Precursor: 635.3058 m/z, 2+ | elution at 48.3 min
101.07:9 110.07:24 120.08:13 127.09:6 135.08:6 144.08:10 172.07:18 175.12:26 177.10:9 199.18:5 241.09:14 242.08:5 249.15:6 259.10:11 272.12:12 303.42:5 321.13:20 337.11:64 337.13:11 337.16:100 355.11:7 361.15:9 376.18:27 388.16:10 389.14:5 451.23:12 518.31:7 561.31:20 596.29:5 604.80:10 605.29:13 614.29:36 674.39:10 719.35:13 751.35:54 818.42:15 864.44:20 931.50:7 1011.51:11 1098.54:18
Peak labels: 175.12 = y1 +R; 451.23 = y3 +FE; 614.29 = y4 +Y; 751.35 = y5 +H; 376.18 = y5^2; 864.44 = y6 +I; 1011.51 = y7 +F; 1098.54 = y8 +S; 172.07 = b1 +[+43.0058]-Q; 259.10 = b2 +S; 596.29 = y4-H2O; 241.09 = b2-H2O; 242.08 = b2-NH3; 388.16 = b3-H2O; 389.14 = b3-NH3; 144.08 = a1; 101.07 = imm. Q; 110.07 = imm. H; 120.08 = imm. F
Shortlist: {"[+43.0058]-QSFIHYFER": 0.85, "another sequence or form": 0.15}
Calculated monoisotopic mass: 1268.5938 Da | Precursor error: +2.5 ppm | Intensity explained: 48% | Backbone bonds with an ion: 7 of 8 | Species: Candidatus Nitrospira | Measured neutral mass: 1268.597 Da | Order not shown by the fragments: F7-E8

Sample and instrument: The analysed material came from Candidatus Nitrospira inopinata. Protein digestion was performed with trypsin. Instrument: Q Exactive HF (fragmentation by HCD).